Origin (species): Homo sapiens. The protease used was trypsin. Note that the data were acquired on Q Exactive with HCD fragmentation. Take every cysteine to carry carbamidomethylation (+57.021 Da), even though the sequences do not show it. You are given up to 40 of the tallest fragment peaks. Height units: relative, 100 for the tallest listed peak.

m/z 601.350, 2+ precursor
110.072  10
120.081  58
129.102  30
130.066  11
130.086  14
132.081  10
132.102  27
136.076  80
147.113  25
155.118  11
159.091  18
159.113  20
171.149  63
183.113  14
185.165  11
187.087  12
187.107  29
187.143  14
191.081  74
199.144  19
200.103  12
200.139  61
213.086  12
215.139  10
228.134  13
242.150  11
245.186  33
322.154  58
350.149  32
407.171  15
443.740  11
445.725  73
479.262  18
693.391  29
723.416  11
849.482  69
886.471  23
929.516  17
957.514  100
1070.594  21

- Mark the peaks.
  132.102 is y1+ +L, 245.186 is y2+ +L, 242.150 is b3+ +AGL, 723.416 is b7+, 886.471 is b8+ +Y, 443.740 is b8++, 957.514 is b9+ +A, 479.262 is b9++, 1070.594 is b10+ +L, 929.516 is a9+, 136.076 is Imm-Y

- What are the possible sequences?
  AGLLRPDYALL
Confidence in the match: 99%

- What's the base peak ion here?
  m/z 957.514 is b9+: the first 9 residues (AGLLRPDYA), charge 1+.